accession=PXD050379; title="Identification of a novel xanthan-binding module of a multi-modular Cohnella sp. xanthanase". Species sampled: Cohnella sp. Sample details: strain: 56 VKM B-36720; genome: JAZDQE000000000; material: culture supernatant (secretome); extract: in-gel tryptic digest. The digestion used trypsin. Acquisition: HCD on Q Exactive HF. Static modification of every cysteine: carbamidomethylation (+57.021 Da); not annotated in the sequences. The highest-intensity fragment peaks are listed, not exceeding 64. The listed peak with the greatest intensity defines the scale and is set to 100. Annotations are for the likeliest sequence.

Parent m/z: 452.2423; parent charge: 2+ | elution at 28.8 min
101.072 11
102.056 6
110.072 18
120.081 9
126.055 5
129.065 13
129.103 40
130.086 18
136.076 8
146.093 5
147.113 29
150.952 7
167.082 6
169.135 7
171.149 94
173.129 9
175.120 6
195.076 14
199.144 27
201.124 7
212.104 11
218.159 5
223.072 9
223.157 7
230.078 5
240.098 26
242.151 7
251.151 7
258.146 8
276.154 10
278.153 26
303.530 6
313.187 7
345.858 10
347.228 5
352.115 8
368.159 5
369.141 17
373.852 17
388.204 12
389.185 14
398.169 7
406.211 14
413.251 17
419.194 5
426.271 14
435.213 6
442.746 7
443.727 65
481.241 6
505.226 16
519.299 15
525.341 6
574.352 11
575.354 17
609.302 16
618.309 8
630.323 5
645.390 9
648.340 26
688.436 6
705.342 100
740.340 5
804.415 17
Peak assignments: y1 (147.113) | y2 (276.154) | y4 (505.226) | y5 (618.309) | y6 (705.342) | y7 (804.415) | b2 (199.144) | y1-H2O (129.103) | y1-NH3 (130.086) | y2-H2O (258.146) | b7-NH3 (740.340) | a2 (171.149) | p-NH3²⁺ (443.727) | internal-SI-CO (173.129) | internal-SI (201.124) | internal-ND (230.078) | imm. E (102.056)
Leading candidate: VVSINDEK
Est. probability: 99%
Precursor error: -1.0 ppm
Share of listed intensity explained: 49%
Neutral mass: 902.470 Da